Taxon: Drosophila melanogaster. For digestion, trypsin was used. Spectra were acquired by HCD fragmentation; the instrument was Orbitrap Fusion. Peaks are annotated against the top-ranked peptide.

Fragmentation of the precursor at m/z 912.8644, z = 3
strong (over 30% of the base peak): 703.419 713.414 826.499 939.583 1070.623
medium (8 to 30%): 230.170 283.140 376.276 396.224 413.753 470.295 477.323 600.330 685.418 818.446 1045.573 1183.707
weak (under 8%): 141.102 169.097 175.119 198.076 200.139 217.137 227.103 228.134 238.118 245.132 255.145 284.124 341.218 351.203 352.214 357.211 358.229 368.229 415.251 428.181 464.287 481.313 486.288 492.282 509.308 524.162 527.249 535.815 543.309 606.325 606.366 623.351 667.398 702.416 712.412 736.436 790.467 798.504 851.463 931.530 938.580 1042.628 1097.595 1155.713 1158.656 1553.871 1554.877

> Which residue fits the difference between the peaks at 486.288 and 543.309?
The spacing comes out at 57.021. That corresponds to glycine (G), residue mass 57.021.

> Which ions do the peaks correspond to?
m/z 376.276: y1 +K[TMT6plex]
m/z 477.323: y2 +T
m/z 606.366: y3 +E
m/z 703.419: y4 +P
m/z 352.214: y4²⁺
m/z 818.446: y5 +D
m/z 931.530: y6 +L
m/z 1045.573: y7 +N
m/z 1158.656: y8 +L
m/z 1553.871: y12
m/z 358.229: b1 +[TMT6plex]-Q
m/z 415.251: b2 +G
m/z 486.288: b3 +A
m/z 543.309: b4 +G
m/z 600.330: b5 +G
m/z 713.414: b6 +L
m/z 826.499: b7 +I
m/z 939.583: b8 +L
m/z 1070.623: b9 +M
m/z 1183.707: b10 +L
m/z 685.418: a6
m/z 798.504: a7
m/z 1042.628: a9
m/z 1155.713: a10
m/z 141.102: int. PA-CO
m/z 169.097: int. PA
m/z 200.139: int. NI-CO
m/z 217.137: int. LM-CO
m/z 227.103: int. PE
m/z 228.134: int. NI
m/z 245.132: int. LM
m/z 283.140: int. PAN
m/z 341.218: int. NIL
m/z 396.224: int. LPAN
m/z 509.308: int. PANIL
m/z 623.351: int. PANILN
m/z 230.170: intact tag
m/z 1554.877: y12 M+1

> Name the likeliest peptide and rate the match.
#1 [TMT6plex]-QGAGGLILMLPANILNLDPETK[TMT6plex] - 99%

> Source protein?
Nicalin (CG4972, Q8MZ34), residues 94 to 115; the same sequence is also encoded elsewhere (other genes: 1).

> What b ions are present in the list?
b1, b2, b3, b4, b5, b6, b7, b8, b9 and b10.